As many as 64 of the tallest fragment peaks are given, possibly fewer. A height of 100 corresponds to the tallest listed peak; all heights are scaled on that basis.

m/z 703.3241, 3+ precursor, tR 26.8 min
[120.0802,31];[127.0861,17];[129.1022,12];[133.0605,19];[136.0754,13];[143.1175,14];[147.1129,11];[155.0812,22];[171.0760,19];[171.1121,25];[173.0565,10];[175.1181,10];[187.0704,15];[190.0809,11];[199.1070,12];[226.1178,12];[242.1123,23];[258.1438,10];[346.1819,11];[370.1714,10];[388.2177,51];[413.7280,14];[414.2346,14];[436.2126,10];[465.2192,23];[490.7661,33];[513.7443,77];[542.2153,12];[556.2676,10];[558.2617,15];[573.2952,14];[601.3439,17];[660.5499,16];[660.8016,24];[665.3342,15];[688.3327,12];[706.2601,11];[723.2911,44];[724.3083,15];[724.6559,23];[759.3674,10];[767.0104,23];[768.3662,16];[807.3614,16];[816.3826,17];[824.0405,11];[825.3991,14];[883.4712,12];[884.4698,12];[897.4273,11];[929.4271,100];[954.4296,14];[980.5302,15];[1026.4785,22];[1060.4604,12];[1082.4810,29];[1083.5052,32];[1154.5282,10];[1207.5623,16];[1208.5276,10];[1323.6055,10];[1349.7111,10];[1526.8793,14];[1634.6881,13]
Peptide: GEAGPP[Oxidation]GPAGFAGPP[Oxidation]GADGQP[Oxidation]GAK [0.65] / none of these [0.35]
Precursor neutral mass: 2106.950 Da
Fragment annotation: 120.0802 [F immonium], 127.0861 [int. GP-CO], 129.1022 [y1-H2O], 147.1129 [y1], 155.0812 [int. GP], 171.0760 [int. P[Oxidation]G], 173.0565 [int. DG], 187.0704 [b2], 226.1178 [int. AGP], 242.1123 [int. QP[Oxidation]], 258.1438 [y3-NH3], 370.1714 [int. QP[Oxidation]GA], 388.2177 [y4], 465.2192 [y10++], 513.7443 [y11++], 542.2153 [int. P[Oxidation]GADGQ], 556.2676 [y6-NH3], 573.2952 [y6], 688.3327 [y7], 759.3674 [y8], 807.3614 [b10], 816.3826 [y9], 897.4273 [y20++], 929.4271 [y10], 954.4296 [b11], 1026.4785 [y11], 1082.4810 [b13], 1083.5052 [y12], 1154.5282 [y13]

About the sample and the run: Digestion: trypsin. Mass spectrometer used: LTQ Orbitrap Velos.